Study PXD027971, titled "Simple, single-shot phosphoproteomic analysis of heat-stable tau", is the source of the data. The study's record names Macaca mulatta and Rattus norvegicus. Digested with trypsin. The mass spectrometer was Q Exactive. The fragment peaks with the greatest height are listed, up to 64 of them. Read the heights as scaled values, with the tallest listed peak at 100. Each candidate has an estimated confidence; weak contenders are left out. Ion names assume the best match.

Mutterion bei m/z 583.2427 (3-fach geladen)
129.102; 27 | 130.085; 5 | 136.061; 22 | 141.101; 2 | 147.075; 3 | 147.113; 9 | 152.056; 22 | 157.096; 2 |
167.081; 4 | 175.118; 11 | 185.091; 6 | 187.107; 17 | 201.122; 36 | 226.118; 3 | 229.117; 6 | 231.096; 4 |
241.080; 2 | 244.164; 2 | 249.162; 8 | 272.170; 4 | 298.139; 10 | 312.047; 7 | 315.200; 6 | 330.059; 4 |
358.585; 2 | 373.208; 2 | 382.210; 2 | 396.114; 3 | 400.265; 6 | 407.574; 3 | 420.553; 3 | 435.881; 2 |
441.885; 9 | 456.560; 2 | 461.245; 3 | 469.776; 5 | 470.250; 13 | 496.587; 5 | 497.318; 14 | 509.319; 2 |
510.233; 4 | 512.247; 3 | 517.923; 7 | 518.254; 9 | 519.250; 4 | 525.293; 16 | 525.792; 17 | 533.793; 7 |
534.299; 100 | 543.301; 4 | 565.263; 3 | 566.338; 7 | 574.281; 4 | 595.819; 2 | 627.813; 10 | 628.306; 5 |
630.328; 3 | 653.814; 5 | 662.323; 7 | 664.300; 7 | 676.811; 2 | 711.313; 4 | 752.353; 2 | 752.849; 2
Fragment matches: 175.118 y1, 400.265 y3, 497.318 y4, 249.162 y4²⁺, 676.811 y11²⁺, 229.117 b2, 396.114 b3, 566.338 y5-H3PO4, 627.813 y11-H3PO4²⁺, 711.313 y12-H3PO4²⁺, 298.139 b3-H3PO4, 201.122 a2
Putative peptide: DIS[+79.9663]PSKDNM[+15.9949]S[+79.9663]PPKR, 0.85
PTMs: phosphorylation on S3, oxidation on M9 and phosphorylation on S10 | Elemental formula: C65H112N20O30P2S | Error: +0.8 ppm | Bonds covered: 5 of 13 | Order taken from the database: D1-I2, P4-S10, P12-K13